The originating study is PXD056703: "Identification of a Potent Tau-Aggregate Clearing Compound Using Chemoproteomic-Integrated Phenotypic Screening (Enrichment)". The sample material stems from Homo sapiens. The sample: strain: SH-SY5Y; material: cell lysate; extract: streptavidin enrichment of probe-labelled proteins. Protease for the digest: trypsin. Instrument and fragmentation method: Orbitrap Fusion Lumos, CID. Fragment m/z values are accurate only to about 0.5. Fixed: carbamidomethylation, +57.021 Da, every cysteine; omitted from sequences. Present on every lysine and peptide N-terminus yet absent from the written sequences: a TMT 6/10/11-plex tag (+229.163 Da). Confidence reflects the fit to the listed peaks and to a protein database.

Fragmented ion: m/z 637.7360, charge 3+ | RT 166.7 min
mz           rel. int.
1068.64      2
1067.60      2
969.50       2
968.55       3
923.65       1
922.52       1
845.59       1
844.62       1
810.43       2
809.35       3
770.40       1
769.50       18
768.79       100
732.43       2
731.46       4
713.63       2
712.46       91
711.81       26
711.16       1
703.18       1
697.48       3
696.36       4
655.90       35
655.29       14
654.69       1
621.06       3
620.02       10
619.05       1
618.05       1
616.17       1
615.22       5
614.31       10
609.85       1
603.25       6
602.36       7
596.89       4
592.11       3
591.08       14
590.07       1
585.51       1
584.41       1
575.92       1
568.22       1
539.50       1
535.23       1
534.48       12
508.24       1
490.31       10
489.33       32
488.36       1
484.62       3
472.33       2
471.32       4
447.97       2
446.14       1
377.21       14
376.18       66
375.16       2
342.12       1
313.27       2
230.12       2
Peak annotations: b(13)^2 = 768.79 | y(1) = 376.18 | y(2) = 489.33 | b(12)^2 = 711.81 | b(10)^2 = 591.08 | b(11)^2 = 655.29 | y(1)+i = 377.21 | b(9)^2 = 534.48 | y(2)+i = 490.31 | b(4) = 614.31 | y(3) = 602.36 | y(2)-H2O = 471.32 | y(4) = 731.46 | b(8) = 968.55 | b(8)+i = 969.50 | b(9) = 1067.60 | y(4)+i = 732.43
Top candidate: GDLVPSGIVLELLK [99%]
Error: +0.2 ppm
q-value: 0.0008
Protein match: Adenylate kinase isoenzyme 5 (AK5, Q9Y6K8)
Protein positions: 432-445
Precursor neutral mass: 1910.186 Da